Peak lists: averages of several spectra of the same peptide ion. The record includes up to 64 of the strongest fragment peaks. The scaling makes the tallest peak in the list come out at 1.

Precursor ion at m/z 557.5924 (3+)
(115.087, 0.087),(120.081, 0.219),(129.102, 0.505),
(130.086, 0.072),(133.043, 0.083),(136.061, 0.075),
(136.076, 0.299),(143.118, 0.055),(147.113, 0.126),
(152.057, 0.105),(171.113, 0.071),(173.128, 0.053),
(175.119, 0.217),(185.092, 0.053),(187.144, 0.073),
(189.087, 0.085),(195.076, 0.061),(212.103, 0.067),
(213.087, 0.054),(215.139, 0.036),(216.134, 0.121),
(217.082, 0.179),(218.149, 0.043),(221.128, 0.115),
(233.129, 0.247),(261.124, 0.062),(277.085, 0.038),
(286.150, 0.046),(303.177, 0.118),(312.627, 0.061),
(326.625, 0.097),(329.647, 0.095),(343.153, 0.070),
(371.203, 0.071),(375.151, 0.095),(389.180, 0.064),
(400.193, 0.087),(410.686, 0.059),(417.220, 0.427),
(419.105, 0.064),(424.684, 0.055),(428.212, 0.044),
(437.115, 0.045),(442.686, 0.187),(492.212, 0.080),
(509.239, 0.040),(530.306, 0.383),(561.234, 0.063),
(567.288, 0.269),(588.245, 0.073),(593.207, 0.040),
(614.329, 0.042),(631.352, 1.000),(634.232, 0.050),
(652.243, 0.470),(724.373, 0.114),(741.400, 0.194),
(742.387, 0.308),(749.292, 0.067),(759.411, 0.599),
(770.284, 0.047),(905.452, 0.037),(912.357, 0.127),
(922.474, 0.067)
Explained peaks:
| m/z | ion |
|---|---|
| 133.04 | imm. C(cam) |
| 136.08 | imm. Y |
| 175.12 | y1 |
| 187.14 | internal TL-CO |
| 215.14 | internal TL |
| 216.13 | b2 |
| 233.13 | internal PY-CO |
| 261.12 | internal PY |
| 277.09 | internal EM[+15.9949] |
| 286.15 | y2-NH3 |
| 303.18 | y2 |
| 326.63 | b5^2+ |
| 371.20 | y6-H2O^2+ |
| 375.15 | b6^2+ |
| 389.18 | internal PYQ |
| 400.19 | y3-NH3 |
| 417.22 | y3 |
| 419.11 | internal EM[+15.9949]C[+57.0215]-H2O |
| 428.21 | b4-CH4SO |
| 437.12 | internal EM[+15.9949]C[+57.0215] |
| 492.21 | b4 |
| 530.31 | y4 |
| 588.25 | b5-CH4SO |
| 614.33 | y5-NH3 |
| 631.35 | y5 |
| 634.23 | b5-H2O |
| 652.24 | b5 |
| 741.40 | y6-H2O |
| 742.39 | y6-NH3 |
| 749.29 | b6 |
| 759.41 | y6 |
| 905.45 | y7-NH3 |
| 912.36 | b7 |
| 922.47 | y7 |
Best match: SKEM[+15.9949]C[+57.0215]PYQTLNQR, probability 0.98
Formula: C68H111N21O24S2
Protein's organism: Escherichia coli

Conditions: Organism(s): Escherichia coli. Fragmentation technique: HCD.